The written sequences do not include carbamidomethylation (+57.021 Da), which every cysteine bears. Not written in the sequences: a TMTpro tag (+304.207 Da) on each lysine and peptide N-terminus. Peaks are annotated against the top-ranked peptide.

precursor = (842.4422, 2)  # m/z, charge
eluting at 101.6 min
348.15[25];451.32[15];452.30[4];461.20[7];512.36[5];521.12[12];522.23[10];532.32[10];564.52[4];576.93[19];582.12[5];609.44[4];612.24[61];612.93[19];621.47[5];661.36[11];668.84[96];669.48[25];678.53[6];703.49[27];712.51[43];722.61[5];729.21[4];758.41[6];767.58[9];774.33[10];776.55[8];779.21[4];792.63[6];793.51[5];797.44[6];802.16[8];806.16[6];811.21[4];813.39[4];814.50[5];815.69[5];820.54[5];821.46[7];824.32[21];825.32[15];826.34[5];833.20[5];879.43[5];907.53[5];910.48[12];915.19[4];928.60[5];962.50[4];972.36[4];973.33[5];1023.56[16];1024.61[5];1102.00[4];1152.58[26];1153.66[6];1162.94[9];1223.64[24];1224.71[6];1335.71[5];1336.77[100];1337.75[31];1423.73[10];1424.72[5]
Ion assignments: 348.15 = y3 | 452.30 = b1 | 461.20 = y4 | 532.32 = y5 | 661.36 = y6 | 774.33 = y7 | 797.44 = b4 | 910.48 = b5 | 1023.56 = b6 | 1024.61 = b6 iso1 | 1152.58 = b7 | 1153.66 = b7 iso1 | 1223.64 = b8 | 1224.71 = b8 iso1 | 1336.77 = b9 | 1337.75 = b9 iso1 | 1423.73 = b10 | 1424.72 = b10 iso1
Best match: FESEILEAISQN
How sure: near certain, 99%
Modifications: only the fixed ones
Calculated monoisotopic mass: 1682.8688 Da
Intensity explained: 37%
Bonds covered: 8 of 11
Protein: ATP-dependent RNA helicase A (DHX9, Q08211)
Species: Homo sapiens
Order taken from the database: E2-E4, Q11-N12

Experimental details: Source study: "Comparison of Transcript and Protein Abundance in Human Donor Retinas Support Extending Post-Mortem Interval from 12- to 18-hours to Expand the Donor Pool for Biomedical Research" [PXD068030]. Biological source: Homo sapiens. Conditions of this sample: material: retina (macular punch inferior to fovea); mixed in multiplex: post-mortem interval 12 h and 18 h, 7 donors; fraction: high pH fraction 22% acetonitrile. Peptides were produced with trypsin as the protease. Acquired on Orbitrap Eclipse with CID. MS2 resolution: low (0.5 m/z tolerance).